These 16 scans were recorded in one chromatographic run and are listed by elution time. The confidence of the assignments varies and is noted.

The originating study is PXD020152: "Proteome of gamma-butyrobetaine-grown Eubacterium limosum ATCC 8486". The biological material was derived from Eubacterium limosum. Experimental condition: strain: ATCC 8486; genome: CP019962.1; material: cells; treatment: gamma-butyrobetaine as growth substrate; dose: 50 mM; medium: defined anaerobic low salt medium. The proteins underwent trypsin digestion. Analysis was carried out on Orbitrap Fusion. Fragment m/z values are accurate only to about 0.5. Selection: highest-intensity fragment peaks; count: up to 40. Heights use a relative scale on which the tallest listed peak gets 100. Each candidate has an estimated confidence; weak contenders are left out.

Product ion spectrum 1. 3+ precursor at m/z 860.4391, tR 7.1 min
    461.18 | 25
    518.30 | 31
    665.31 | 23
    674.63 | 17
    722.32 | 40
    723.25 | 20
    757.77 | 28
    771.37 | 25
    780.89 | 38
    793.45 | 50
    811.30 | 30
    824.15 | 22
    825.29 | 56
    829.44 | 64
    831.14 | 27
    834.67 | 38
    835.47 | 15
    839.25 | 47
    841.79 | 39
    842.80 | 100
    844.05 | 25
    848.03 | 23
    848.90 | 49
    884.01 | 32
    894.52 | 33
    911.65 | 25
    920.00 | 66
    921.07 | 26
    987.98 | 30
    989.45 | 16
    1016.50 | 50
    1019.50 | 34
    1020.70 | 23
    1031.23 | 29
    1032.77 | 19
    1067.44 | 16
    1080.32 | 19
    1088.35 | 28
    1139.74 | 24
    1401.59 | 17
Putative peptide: unassigned

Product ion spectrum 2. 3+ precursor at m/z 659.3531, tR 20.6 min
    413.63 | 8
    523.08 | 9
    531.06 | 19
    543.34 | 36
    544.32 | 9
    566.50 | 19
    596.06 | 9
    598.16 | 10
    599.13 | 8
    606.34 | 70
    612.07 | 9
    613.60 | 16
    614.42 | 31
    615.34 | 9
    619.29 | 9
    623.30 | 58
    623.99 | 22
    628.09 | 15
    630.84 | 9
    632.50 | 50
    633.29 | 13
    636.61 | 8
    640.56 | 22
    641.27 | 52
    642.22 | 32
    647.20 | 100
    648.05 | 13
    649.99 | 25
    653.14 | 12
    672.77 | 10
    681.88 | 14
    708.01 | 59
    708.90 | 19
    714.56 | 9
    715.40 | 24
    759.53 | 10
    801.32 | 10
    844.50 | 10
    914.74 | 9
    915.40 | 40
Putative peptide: none found

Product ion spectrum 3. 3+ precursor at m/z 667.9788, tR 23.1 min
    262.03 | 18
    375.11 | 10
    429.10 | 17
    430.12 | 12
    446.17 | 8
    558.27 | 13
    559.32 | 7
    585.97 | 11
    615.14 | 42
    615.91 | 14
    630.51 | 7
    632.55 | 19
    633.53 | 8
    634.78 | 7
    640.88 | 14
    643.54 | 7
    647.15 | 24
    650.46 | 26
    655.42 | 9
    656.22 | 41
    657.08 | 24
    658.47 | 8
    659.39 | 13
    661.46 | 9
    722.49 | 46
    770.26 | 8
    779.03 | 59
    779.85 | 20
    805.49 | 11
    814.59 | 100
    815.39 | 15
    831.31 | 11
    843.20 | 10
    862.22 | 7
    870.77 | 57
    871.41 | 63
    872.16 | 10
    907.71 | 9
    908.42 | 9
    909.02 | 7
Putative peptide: unknown

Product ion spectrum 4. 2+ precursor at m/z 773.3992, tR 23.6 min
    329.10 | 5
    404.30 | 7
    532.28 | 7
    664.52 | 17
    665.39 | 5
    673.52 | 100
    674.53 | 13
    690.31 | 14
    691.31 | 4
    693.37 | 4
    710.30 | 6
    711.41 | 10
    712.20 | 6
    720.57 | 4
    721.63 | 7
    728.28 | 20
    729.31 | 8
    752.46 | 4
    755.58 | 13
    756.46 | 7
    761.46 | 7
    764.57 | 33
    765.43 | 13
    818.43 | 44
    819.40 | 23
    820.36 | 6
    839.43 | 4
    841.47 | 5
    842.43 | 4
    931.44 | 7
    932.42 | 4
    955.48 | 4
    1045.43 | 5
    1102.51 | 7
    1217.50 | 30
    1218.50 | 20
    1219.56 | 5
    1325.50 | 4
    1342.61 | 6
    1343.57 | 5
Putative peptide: none found

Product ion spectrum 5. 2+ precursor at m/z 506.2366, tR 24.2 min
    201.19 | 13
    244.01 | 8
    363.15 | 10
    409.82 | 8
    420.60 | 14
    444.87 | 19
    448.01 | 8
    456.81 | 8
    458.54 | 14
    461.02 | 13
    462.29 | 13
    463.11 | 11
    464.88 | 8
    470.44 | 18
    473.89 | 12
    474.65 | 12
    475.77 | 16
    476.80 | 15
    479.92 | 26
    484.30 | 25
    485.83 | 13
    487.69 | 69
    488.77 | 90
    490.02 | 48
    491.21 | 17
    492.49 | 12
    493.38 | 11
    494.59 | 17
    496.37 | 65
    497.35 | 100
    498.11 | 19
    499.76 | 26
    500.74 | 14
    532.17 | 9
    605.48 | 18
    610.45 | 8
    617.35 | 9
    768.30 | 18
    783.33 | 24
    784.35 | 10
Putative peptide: no peptide assigned

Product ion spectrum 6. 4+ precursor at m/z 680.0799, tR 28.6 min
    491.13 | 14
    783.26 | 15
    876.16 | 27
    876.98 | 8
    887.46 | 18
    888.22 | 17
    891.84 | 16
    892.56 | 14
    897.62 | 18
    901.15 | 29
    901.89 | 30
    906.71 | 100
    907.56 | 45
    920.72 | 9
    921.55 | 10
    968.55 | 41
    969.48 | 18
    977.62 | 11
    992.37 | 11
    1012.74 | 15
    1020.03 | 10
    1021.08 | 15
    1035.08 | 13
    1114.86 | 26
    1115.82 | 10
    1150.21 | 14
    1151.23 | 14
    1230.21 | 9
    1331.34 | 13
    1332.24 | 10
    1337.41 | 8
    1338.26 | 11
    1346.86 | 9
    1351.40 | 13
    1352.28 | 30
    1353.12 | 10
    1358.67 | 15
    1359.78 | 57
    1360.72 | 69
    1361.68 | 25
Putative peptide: unknown

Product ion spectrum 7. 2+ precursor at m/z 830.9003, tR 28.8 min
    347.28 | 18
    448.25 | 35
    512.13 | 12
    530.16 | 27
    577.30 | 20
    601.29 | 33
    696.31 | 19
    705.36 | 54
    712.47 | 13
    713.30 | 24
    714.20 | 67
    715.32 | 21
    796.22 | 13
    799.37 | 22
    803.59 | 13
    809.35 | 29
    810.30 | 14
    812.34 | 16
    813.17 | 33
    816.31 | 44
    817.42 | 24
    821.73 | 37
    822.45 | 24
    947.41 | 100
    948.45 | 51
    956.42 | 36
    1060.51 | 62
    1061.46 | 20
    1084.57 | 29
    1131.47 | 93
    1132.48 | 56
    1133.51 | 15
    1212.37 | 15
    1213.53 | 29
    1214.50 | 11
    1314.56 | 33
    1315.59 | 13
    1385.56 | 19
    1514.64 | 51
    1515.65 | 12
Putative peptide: unidentified

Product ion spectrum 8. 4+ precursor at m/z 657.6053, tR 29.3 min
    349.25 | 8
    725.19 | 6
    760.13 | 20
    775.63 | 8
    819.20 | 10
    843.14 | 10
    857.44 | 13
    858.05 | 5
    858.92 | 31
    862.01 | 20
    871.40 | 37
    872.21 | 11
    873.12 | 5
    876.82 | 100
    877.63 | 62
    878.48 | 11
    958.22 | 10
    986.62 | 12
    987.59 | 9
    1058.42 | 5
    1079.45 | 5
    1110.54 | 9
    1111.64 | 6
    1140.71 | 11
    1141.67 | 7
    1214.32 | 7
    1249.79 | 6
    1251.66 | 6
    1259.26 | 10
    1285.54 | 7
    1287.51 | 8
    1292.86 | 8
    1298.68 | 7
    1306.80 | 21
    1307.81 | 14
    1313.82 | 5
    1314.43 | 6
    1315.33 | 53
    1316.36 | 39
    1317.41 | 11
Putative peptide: unassigned

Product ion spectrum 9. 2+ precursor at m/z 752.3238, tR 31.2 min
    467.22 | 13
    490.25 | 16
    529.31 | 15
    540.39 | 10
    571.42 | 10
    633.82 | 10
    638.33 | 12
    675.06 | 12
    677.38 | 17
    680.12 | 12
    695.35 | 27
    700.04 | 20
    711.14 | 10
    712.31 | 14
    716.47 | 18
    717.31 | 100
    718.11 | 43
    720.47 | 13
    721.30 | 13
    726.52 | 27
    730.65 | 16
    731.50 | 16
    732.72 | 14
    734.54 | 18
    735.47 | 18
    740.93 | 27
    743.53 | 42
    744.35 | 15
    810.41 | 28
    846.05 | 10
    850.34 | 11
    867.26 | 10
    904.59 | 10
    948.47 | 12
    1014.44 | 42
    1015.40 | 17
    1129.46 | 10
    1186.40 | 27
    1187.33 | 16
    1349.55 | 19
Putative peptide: no peptide assigned

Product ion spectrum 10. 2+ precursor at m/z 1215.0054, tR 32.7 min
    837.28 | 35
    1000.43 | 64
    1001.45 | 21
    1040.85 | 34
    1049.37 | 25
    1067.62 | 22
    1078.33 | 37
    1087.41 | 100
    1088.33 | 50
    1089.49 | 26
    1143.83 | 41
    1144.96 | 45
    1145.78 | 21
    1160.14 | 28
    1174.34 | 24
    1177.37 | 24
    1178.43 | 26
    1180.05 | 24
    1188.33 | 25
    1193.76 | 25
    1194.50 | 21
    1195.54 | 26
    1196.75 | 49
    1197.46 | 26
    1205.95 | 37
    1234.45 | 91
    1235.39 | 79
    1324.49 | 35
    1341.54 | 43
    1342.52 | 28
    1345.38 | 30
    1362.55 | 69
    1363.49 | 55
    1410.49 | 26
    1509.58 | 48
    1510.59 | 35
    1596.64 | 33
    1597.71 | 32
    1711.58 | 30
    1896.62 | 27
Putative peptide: not identified

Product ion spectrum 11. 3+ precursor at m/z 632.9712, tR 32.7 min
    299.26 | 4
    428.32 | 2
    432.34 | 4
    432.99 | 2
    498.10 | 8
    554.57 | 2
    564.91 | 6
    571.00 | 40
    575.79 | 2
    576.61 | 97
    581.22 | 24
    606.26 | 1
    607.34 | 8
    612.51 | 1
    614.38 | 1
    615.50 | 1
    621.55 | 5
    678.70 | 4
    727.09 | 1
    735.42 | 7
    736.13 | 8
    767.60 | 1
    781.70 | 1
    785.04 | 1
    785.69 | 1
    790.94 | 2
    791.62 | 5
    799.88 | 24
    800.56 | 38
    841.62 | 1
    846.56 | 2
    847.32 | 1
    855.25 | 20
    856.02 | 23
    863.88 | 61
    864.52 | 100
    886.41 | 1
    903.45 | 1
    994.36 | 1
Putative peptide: GIQENTLFMPFHYGDK
How sure: high
Modified residues: none; Theoretical neutral mass: 1895.8876 Da
Ions assigned:
b3: 299.26
y7++: 432.34
y8++: 498.10
y14+++: 576.61
y11++: 678.70
y12++: 735.42
y13-H2O++: 790.94
y13++: 799.88
y7-NH3: 846.56
y14-H2O++: 855.25
y14++: 863.88

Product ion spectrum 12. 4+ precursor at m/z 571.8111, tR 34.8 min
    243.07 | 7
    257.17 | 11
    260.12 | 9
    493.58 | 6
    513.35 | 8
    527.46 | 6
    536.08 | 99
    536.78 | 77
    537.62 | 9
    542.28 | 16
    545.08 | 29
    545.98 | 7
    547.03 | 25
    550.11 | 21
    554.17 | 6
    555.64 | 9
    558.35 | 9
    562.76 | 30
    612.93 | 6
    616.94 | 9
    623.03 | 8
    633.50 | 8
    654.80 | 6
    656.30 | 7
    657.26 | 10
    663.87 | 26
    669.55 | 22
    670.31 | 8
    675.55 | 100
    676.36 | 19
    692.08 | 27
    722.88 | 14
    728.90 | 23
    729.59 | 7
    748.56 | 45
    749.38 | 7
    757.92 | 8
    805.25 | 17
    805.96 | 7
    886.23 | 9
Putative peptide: no confident match

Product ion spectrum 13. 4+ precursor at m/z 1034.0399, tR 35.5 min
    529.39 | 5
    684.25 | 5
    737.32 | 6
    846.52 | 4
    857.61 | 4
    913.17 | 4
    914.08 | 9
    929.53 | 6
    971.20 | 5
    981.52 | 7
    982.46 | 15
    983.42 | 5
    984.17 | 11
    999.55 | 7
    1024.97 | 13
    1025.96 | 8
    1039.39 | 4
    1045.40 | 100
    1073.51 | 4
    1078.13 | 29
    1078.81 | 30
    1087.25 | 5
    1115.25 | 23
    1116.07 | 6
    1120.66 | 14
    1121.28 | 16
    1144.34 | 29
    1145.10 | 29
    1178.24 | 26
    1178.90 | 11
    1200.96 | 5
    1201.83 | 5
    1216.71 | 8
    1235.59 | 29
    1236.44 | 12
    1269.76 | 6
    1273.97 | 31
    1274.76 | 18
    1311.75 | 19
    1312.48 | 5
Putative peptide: no confident match

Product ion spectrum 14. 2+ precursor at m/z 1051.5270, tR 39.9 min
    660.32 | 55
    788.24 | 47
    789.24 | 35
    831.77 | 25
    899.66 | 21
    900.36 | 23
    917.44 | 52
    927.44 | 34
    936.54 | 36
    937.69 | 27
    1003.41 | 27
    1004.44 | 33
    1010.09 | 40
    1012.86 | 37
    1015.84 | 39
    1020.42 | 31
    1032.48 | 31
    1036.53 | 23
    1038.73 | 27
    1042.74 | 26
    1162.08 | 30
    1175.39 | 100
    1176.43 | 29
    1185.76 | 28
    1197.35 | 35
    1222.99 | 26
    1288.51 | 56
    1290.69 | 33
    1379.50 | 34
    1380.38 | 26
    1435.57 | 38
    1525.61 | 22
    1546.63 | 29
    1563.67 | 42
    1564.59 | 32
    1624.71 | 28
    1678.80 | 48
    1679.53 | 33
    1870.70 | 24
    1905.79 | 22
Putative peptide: none found

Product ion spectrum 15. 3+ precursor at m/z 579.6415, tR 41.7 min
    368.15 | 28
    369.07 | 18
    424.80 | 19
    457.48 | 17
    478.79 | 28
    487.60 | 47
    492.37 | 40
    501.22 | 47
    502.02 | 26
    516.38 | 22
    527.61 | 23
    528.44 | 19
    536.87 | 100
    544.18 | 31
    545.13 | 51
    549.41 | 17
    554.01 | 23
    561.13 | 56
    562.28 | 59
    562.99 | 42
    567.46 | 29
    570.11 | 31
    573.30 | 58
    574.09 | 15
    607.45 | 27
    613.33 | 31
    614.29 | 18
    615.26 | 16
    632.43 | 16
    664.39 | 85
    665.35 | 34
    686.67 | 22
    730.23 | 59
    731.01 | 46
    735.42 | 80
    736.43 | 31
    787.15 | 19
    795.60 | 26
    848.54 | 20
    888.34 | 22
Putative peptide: unassigned

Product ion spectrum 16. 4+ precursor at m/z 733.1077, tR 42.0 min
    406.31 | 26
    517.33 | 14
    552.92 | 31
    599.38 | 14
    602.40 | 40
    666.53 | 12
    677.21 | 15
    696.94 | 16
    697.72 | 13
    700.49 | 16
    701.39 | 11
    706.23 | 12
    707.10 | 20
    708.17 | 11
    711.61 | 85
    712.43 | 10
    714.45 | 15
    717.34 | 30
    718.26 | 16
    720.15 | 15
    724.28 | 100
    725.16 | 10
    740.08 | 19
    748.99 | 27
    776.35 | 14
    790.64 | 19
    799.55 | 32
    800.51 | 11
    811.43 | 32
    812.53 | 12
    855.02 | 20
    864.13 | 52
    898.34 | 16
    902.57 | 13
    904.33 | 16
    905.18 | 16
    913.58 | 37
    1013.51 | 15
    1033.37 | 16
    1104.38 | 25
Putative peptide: WMMDIVQEAVETPLC(cam)IDSPDPEILK
How sure: very high
Modified residues: carbamidomethylation on C15; Theoretical neutral mass: 2928.3959 Da; Organism: Eubacterium limosum
Ions assigned:
y7++: 406.31
b9++: 552.92
y5: 599.38
b10++: 602.40
b5: 677.21
y12++: 700.49
y6: 714.45
b12++: 717.34
y13++: 748.99
b6: 776.35
y14++: 799.55
y7: 811.43
y7 13C: 812.53
y15-H2O++: 855.02
y15++: 864.13
y8: 898.34
b15++: 902.57
b7: 904.33
y16++: 913.58
y9 or y18++: 1013.51
b8: 1033.37
b9: 1104.38